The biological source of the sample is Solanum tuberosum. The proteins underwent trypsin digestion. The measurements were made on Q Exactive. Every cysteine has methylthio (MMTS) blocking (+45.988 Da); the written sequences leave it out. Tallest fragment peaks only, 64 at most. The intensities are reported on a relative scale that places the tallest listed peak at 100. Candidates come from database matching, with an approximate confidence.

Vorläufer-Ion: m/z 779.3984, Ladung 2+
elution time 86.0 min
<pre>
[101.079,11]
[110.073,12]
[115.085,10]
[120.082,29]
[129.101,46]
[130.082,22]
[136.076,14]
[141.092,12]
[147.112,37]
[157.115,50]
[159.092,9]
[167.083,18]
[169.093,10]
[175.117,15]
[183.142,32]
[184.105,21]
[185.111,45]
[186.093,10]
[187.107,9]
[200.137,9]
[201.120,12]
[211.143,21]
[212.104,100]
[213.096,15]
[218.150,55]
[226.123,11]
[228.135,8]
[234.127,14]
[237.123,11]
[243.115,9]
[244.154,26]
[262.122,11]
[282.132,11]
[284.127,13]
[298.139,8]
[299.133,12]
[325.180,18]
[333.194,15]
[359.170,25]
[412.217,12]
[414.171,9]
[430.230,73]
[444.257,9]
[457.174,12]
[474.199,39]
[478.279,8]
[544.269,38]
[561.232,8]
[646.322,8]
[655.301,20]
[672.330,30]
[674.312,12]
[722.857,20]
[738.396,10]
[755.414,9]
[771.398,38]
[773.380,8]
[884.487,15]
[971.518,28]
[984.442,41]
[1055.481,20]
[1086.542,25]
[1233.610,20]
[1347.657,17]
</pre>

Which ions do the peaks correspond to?
430.23 [y4], 218.15 [y2], 129.10 [y1-18], 474.20 [int PNFD], 771.40 [y7], 544.27 [y5], 147.11 [y1], 672.33 [y6], 120.08 [immonium F], 971.52 [y9], 1086.54 [y10], 359.17 [int PNF], 211.14 [b2], 722.86 [y13^2+], 655.30 [y6-17], 1233.61 [y11], 1347.66 [y12], 884.49 [y8], 412.22 [y4-18], 674.31 [b6], 201.12 [y2-17], 200.14 [y2-18], 561.23 [int PNFDS], 646.32 [a6]

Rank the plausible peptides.
IPNFDSLVQNPDAK (0.99)

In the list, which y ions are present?
y1, y2, y4, y5, y6, y7, y8, y9, y10, y11, y12 and y13.

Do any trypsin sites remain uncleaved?
No, none.

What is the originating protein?
Phosphoserine aminotransferase (KY290_014895, A0ABQ7VR00), residues 204 to 217 (not unique: other genes encoding it, 1).

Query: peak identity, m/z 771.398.
m/z: 771.398 | Ion: y7 | Description: the last 7 residues (VQNPDAK), charge 1+